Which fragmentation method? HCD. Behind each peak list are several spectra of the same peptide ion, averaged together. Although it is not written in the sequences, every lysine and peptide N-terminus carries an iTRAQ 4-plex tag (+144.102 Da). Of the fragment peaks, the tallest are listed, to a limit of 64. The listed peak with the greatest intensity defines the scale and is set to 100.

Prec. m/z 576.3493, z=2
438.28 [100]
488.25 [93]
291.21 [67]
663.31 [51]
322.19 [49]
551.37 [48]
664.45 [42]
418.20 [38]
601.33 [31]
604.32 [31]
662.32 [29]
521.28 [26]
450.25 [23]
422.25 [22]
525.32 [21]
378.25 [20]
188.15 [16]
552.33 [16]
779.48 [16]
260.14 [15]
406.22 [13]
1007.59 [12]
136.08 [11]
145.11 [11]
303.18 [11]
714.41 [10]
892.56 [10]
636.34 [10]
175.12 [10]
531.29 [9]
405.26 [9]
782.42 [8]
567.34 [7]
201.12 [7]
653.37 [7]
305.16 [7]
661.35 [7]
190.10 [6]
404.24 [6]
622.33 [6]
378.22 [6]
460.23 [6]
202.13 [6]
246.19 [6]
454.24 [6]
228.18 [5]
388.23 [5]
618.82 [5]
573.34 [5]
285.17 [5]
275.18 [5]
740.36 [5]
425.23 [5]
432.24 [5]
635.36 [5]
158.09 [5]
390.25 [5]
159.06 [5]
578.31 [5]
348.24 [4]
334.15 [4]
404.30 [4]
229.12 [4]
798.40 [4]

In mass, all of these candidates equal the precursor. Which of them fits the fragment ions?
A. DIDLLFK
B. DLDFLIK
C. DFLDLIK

A
Totals of matched b and y ions: 11 for A, 8 for B and 4 for C.

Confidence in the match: confident
Annotation:
- 145.11: cleaved tag
- 201.12: ID-CO internal
- 229.12: ID internal
- 260.14: b1
- 291.21: y1
- 390.25: y5++
- 438.28: y2
- 488.25: b3
- 551.37: y3
- 567.34: parent-H2O++
- 573.34: a4
- 601.33: b4
- 664.45: y4
- 714.41: b5
- 779.48: y5
- 892.56: y6